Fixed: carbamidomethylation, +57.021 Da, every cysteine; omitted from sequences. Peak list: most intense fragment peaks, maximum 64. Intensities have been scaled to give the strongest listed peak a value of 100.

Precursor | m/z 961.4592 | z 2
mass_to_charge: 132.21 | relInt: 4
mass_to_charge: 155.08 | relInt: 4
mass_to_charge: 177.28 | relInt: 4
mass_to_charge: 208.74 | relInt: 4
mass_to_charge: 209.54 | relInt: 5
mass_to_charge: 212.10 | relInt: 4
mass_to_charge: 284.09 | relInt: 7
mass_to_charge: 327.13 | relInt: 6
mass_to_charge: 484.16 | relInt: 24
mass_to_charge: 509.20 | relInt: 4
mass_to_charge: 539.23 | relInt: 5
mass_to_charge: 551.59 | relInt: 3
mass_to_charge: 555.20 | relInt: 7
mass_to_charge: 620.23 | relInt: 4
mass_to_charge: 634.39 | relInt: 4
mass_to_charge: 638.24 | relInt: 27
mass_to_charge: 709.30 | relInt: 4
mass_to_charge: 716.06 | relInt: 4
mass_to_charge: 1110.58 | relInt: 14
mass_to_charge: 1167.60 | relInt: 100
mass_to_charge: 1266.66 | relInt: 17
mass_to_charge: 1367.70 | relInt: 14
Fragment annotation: {"539.23": "y4", "1110.58": "y9", "1167.60": "y10 +G", "1266.66": "y11 +V", "1367.70": "y12 +T", "484.16": "b5", "555.20": "b6 +A", "638.24": "b7-H2O", "155.08": "a2"}
Candidates:
- [Gln->pyro-Glu]-QAEDGATVGPTLLFFGCR 0.90
Elemental formula: C85H128N22O27S; Error: -0.1 ppm; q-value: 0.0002; Source protein: NADPH--cytochrome P450 reductase (cprA, A0A2J8E589); Position in protein: 565-582; Organism: Verticillium dahliae; Measured neutral mass: 1920.904 Da

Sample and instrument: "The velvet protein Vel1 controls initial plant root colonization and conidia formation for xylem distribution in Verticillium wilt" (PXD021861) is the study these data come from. Sample from Verticillium dahliae JR2. The digest was prepared with trypsin. MS instrument: Q Exactive HF. These are deconvoluted peaks, so an ion of higher charge, the precursor included, can appear at its 1+ m/z.